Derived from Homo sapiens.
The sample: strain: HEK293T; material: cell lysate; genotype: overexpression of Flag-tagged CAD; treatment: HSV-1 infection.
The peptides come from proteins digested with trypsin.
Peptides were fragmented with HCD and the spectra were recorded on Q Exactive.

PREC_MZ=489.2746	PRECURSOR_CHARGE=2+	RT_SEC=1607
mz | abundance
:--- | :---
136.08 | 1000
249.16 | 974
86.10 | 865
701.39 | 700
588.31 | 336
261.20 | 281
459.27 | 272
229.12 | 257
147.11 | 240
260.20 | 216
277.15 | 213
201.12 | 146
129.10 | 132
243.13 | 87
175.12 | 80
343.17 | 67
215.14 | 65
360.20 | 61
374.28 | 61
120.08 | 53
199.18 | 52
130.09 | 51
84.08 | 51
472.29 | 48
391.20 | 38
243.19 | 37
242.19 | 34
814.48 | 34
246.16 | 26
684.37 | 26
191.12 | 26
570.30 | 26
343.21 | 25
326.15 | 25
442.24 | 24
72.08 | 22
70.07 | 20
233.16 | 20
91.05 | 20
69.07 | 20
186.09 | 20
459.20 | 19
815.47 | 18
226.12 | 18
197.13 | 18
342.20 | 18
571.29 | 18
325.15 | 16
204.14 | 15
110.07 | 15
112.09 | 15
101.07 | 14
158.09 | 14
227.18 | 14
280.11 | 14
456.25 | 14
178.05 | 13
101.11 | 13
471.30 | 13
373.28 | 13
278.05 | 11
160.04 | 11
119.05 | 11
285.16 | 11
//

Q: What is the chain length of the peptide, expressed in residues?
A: 8 residues long.

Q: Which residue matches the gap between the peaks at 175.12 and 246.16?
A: The peaks are 71.04 apart, matching alanine (A) with residue mass 71.04.

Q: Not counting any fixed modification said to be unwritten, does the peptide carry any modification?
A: No reportable modification.

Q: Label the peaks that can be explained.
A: 136.08: Y immonium, 249.16: a2, 86.10: L/I immonium, 701.39: y6, 588.31: y5, 459.27: y4, 229.12: internal-EV, 277.15: b2, 201.12: internal-EV-CO, 243.13: internal-IE, 175.12: y1, 343.17: y3-NH3, 215.14: internal-IE-CO, 360.20: y3, 199.18: internal-II-CO, 814.48: y7, 246.16: y2, 684.37: y6-NH3, 570.30: y5-H2O, 442.24: y4-NH3, 72.08: V immonium, 186.09: internal-NA, 342.20: internal-IEV, 112.09: R-NH3 immonium, 158.09: y1-NH3, 227.18: internal-II, 456.25: internal-IEVN, 285.16: internal-VNA

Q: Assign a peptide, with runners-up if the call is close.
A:
1. YIIEVNAR | 0.99

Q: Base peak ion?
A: You are looking at Y immonium at m/z 136.08, which corresponds to the immonium ion of tyrosine.

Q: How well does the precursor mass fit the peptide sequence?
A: Calculated m/z: 489.2744; error: +0.5 ppm.

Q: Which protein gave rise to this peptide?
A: Multifunctional protein CAD (CAD, P27708), residues 679 to 686.

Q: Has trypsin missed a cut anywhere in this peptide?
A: Count: 0.